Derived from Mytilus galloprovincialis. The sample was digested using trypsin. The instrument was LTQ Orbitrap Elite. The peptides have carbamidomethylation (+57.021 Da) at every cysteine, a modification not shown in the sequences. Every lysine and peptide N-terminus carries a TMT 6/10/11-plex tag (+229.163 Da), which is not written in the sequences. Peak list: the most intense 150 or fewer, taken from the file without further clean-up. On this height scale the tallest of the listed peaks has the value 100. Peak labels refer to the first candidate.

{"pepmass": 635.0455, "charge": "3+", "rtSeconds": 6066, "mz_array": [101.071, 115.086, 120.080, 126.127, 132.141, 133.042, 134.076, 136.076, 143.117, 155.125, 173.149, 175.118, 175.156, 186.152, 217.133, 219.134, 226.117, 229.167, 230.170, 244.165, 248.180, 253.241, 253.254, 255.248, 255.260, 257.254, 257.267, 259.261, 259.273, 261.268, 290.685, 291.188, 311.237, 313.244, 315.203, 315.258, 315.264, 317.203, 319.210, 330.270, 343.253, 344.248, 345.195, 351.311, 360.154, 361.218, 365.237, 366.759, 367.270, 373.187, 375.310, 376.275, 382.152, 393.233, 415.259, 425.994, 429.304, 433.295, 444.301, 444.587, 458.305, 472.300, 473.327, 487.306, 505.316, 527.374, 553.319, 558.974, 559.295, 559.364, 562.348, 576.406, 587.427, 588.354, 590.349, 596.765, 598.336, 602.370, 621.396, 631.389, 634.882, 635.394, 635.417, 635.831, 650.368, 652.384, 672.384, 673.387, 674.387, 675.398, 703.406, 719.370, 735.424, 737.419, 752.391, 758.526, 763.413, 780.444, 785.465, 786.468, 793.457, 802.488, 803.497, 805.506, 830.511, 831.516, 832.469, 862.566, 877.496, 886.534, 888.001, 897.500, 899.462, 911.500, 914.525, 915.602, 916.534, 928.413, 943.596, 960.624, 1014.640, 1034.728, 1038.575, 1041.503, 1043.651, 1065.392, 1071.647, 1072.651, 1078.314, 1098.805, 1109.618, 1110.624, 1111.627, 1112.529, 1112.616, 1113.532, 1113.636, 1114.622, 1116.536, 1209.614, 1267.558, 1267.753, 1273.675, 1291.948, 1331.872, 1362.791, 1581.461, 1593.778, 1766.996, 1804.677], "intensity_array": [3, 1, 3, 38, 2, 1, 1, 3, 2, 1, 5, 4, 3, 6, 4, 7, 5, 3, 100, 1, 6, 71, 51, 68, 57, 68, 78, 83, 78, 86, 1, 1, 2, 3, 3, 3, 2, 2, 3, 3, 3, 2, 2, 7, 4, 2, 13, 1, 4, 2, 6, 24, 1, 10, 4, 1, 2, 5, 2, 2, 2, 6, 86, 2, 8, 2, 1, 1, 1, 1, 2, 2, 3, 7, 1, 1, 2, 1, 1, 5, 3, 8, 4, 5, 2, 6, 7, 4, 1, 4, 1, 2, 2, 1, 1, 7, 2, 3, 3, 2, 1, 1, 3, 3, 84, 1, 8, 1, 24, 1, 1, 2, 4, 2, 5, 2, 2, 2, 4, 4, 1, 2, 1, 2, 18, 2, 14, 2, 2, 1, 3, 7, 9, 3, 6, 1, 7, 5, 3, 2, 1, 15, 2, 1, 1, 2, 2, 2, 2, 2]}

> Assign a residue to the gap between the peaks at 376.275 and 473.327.
Subtraction gives 97.052, which matches the residue mass of proline (P) (97.053).

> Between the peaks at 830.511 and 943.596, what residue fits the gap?
The residue mass of leucine or isoleucine (L/I) is 113.084, which matches the gap of 113.085.

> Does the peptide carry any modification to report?
No, none.

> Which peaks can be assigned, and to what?
376.275 y1 +K, 473.327 y2 +P, 588.354 y3 +D, 735.424 y4 +F, 832.469 y5 +P, 587.427 b1 +K, 830.511 b3 +QD, 943.596 b4 +L, 472.300 b4++, 1071.647 b5 +Q, 915.602 a4, 1043.651 a5, 101.071 Q immonium, 120.080 F immonium, 230.170 tag ion, 126.127 reporter ion, 831.516 b3 isotope, 1072.651 b5 isotope

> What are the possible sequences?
{"KQDLQPFDPK": 0.99}

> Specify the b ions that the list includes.
b1, b3, b4 and b5.